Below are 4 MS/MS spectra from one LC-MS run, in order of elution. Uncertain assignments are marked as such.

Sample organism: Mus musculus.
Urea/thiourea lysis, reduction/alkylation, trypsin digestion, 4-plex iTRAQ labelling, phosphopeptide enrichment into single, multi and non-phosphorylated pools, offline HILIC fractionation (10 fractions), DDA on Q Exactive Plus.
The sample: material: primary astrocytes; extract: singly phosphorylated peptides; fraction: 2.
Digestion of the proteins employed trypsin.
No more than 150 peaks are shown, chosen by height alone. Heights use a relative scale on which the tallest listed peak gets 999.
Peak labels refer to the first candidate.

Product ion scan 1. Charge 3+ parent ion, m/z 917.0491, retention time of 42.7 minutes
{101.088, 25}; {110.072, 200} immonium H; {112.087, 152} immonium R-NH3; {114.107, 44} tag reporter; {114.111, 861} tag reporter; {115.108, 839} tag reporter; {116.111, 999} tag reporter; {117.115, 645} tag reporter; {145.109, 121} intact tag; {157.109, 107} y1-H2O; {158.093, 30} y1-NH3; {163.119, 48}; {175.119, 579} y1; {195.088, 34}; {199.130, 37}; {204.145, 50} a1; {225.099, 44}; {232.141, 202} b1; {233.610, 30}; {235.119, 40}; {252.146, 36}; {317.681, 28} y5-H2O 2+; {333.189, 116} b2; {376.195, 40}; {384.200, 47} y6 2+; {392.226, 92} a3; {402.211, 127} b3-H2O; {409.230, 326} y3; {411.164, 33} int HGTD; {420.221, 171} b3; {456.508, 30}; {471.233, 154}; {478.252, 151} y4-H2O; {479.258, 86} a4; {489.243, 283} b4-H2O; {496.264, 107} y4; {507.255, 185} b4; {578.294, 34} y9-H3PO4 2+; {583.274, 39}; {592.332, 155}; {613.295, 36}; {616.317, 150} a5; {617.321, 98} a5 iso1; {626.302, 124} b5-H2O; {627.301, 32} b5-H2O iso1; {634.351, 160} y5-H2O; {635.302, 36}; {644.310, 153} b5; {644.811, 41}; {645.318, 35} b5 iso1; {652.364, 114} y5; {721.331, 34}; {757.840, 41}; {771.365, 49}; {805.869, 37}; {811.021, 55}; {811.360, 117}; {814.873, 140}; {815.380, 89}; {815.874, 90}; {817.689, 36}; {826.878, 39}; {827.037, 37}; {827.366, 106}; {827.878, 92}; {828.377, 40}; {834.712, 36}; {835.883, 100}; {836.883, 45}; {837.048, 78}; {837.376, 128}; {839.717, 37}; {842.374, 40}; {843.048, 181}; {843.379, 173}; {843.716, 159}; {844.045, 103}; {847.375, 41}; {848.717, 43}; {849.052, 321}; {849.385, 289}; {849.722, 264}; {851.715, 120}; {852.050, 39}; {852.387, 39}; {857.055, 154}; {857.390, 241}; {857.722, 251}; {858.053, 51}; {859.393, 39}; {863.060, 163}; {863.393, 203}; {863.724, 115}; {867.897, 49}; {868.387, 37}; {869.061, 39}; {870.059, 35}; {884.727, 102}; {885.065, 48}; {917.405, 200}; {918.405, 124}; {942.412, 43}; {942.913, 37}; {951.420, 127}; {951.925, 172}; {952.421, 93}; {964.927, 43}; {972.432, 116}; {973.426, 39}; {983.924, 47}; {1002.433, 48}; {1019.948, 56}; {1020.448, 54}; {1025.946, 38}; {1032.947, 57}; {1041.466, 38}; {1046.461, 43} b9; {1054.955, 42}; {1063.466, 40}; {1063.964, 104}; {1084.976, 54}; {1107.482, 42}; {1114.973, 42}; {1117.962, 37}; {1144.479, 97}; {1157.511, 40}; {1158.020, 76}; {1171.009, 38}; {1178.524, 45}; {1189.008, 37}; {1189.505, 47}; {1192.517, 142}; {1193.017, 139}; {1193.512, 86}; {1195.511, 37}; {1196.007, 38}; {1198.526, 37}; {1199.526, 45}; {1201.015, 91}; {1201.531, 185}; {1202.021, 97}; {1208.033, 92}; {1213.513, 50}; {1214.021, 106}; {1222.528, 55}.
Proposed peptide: [iTRAQ4plex]-STSSHGTDEM[Oxidation]ESSS[Phospho]YRDRSPHR
Conf.: low, 45%
Next best: [iTRAQ4plex]-STSSHGTDEM[Oxidation]ESSSYRDRS[Phospho]PHR (very low, 20%); [iTRAQ4plex]-STSSHGTDEM[Oxidation]ES[Phospho]SSYRDRSPHR (very low, 15%); [iTRAQ4plex]-STSSHGTDEM[Oxidation]ESS[Phospho]SYRDRSPHR (very low, 15%)
The peaks do not settle the modification site.
Taxon: Mus musculus

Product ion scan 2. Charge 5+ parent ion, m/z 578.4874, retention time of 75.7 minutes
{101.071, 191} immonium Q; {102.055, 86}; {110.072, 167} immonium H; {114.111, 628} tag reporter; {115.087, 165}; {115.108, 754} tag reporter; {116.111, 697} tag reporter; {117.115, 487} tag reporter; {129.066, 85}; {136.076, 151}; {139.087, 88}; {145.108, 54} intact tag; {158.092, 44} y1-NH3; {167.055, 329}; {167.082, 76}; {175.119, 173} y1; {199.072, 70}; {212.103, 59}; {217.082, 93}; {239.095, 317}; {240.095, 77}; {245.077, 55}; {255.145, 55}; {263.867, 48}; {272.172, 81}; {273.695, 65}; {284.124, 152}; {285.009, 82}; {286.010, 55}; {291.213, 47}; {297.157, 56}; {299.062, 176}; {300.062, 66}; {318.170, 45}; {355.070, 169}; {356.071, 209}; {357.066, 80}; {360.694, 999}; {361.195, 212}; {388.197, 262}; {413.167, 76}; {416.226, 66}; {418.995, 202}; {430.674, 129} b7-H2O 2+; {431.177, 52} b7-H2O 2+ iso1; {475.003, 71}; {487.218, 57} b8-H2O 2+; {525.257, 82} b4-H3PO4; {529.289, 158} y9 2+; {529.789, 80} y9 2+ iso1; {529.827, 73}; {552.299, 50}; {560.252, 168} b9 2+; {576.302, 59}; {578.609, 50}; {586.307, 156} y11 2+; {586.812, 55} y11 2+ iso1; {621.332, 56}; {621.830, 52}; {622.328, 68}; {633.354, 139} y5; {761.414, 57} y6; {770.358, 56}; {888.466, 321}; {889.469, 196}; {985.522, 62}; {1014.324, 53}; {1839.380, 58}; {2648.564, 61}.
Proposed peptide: [iTRAQ4plex]-SHSS[Phospho]PASLQLGTGAGAAGGPAQQHAHLR
Conf.: low, 50%
Next best: [iTRAQ4plex]-SHS[Phospho]SPASLQLGTGAGAAGGPAQQHAHLR (very low, 20%); [iTRAQ4plex]-S[Phospho]HSSPASLQLGTGAGAAGGPAQQHAHLR (very low, 15%); [iTRAQ4plex]-SHSSPAS[Phospho]LQLGTGAGAAGGPAQQHAHLR (very low, 5%)
The peaks do not settle the modification site.
Taxon: Mus musculus

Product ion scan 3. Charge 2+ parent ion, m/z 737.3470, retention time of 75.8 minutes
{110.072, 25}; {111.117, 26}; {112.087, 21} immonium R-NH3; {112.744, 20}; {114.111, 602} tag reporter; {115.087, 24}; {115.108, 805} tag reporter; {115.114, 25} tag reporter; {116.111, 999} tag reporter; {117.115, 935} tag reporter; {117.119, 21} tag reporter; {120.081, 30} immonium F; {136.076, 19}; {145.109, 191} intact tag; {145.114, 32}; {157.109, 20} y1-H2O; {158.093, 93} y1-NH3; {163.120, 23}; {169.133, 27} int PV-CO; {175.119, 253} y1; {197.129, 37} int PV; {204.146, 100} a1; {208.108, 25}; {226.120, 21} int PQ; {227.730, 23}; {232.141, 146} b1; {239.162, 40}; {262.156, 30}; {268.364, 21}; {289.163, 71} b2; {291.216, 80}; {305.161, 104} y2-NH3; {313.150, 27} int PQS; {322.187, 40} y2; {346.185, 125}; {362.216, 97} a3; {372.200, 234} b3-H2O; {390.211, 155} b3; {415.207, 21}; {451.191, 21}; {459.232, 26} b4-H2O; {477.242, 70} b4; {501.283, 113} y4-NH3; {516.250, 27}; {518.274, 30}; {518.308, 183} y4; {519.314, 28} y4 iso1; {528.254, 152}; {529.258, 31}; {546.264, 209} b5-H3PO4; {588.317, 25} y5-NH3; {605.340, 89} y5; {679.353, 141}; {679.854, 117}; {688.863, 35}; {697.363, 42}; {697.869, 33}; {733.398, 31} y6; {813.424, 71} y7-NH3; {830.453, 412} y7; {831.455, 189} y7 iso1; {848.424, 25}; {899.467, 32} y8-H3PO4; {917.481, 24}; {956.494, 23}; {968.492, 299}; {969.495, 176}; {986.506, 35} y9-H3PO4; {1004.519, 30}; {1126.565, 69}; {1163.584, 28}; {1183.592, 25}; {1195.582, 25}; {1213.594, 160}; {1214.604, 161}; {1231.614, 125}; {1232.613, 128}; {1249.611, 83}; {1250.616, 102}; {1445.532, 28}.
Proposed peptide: [iTRAQ4plex]-SGTSS[Phospho]PQSPVFR
Conf.: high, 95%
Taxon: Mus musculus

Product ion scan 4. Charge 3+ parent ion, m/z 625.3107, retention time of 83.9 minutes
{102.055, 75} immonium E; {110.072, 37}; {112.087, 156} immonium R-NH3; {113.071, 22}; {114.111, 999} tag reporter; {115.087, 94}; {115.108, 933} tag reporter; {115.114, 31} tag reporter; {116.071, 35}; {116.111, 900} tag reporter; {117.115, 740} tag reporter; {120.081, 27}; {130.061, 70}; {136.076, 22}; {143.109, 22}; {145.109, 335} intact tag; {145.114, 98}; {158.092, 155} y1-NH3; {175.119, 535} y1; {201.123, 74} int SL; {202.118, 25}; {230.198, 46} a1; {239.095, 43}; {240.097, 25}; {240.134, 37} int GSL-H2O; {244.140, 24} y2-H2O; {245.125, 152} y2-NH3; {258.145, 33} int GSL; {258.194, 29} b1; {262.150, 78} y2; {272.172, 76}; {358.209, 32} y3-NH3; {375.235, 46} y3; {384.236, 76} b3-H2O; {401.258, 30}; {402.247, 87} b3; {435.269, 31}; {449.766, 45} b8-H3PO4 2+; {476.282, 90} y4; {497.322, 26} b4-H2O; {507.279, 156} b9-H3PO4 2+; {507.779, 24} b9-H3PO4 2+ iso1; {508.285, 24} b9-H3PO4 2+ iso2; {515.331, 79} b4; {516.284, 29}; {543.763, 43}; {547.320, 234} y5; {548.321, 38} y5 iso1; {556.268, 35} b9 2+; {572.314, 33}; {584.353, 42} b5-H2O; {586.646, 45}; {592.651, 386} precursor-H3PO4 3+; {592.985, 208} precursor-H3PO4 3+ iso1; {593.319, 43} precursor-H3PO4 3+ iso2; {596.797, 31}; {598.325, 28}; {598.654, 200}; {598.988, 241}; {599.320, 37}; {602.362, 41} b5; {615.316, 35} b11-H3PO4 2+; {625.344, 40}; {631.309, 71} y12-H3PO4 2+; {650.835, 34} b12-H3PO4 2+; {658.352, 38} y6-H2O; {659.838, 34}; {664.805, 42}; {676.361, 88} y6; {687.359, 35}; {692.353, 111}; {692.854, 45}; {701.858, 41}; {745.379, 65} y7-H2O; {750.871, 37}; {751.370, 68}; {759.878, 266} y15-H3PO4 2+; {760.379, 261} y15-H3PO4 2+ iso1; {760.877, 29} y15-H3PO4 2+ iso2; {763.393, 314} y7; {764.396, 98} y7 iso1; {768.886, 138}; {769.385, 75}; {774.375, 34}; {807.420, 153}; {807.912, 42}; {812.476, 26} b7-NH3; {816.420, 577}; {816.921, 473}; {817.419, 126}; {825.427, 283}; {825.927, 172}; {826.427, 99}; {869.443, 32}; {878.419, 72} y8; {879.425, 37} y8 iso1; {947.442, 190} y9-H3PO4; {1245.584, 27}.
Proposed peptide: [iTRAQ4plex]-LGSLSARS[Phospho]DSEATISR
Conf.: very high, 98%
Taxon: Mus musculus